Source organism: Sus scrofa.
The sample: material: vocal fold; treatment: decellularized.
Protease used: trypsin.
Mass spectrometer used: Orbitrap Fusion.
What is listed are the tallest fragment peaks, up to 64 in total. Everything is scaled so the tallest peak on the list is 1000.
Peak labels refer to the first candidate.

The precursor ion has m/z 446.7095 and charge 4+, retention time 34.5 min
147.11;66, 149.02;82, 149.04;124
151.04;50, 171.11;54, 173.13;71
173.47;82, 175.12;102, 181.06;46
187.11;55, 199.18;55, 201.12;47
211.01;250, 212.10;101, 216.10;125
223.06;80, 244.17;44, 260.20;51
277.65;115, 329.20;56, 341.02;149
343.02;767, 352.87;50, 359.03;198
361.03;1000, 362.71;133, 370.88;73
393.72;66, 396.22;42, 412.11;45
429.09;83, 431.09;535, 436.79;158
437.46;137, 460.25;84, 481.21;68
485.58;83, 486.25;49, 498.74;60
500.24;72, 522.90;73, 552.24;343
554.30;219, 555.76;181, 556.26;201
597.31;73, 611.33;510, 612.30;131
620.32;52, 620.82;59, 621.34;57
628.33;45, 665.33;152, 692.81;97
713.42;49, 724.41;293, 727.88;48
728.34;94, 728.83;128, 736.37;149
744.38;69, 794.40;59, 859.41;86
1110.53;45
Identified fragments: a2 (173.13); y1 (175.12); b2 (201.12); y4 (460.25); y8^2+ (498.74); y10^2+ (555.76); y10^2+ isotope (556.26); y5 (597.31); y11^2+ (612.30); y12^2+ (692.81); y13^2+ (728.34); y6 (744.38); y7 (859.41)
Best candidate: LSQAC[Carboxymethyl]IGGHDFHEGVR
ID confidence: good
Theoretical neutral mass: 1782.8108 Da
Mass error: -1.0 ppm
Matched intensity: 15%
Cleavages seen: 11 of 15
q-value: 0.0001
Observed mass: 1782.809 Da
Order not fixed by the main ion series: L1-S2, E13-V15